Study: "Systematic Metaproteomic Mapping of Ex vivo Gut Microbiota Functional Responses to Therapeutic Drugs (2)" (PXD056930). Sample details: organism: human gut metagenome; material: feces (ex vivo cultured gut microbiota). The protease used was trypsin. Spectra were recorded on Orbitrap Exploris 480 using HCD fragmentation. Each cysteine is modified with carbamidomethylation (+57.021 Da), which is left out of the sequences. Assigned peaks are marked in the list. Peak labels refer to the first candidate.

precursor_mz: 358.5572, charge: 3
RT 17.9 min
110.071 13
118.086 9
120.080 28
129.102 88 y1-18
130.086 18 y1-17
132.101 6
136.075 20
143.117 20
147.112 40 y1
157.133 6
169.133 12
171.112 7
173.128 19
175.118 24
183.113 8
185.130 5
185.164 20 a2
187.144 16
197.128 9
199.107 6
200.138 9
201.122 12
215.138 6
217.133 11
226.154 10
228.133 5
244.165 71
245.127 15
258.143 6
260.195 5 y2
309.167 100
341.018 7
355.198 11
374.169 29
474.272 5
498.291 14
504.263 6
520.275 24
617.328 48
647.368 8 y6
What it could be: {"IVTLDKSGIK": 0.65, "other": 0.35}